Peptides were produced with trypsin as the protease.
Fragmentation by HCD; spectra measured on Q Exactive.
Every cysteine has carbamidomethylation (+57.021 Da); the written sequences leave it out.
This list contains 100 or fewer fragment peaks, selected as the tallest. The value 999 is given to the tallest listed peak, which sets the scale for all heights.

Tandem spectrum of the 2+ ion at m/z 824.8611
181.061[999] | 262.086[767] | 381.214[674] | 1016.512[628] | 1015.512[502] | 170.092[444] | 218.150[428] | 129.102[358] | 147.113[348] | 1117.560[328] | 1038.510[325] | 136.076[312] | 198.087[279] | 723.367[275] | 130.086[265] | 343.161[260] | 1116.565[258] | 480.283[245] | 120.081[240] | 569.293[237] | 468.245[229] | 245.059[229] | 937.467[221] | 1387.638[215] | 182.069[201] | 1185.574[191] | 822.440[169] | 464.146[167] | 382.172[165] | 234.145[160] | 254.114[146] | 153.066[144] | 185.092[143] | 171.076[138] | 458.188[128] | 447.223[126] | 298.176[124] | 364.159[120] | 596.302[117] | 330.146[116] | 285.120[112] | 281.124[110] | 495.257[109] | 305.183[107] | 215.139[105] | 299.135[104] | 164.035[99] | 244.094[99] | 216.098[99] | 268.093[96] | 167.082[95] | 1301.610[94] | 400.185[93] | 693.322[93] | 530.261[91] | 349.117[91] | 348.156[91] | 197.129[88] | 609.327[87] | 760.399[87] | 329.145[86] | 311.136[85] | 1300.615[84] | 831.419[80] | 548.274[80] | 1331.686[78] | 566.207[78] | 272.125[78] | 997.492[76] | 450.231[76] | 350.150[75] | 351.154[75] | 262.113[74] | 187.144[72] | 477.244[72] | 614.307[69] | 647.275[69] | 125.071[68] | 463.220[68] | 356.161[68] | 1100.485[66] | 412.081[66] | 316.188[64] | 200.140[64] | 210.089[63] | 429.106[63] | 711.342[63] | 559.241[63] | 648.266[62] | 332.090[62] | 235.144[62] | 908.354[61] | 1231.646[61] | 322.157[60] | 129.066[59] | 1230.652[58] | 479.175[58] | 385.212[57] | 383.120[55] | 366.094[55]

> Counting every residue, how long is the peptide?
It contains 14 residues.

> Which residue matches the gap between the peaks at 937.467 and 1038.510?
The spacing comes out at 101.043. That corresponds to threonine (T), residue mass 101.048.

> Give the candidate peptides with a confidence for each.
NM(ox)SDFTDVNEVYAK (prob. 99%)

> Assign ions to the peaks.
262.086 = b_2; 381.214 = y_3; 218.150 = y_2; 129.102 = y_1-H2O; 147.113 = y_1; 1038.510 = y_9; 136.076 = immonium Y; 198.087 = b_2-CH4SO; 723.367 = y_6; 130.086 = y_1-NH3; 343.161 = int VNE; 480.283 = y_4; 120.081 = immonium F; 245.059 = b_2-NH3; 937.467 = y_8; 1387.638 = y_12; 1185.574 = y_10; 822.440 = y_7; 464.146 = b_4; 458.188 = int DVNE; 285.120 = b_3-CH4SO; 1301.610 = y_11 isotope; 349.117 = b_3; 609.327 = y_5; 329.145 = int DVN; 1300.615 = y_11; 463.220 = int FTDV; 200.140 = y_2-H2O; 648.266 = b_6-CH4SO; 332.090 = b_3-NH3; 908.354 = b_8-H2O; 479.175 = int DFTD

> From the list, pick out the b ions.
b2, b3 and b4.

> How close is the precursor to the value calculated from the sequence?
With a calculated m/z of 824.8616, the error comes to -0.6 ppm.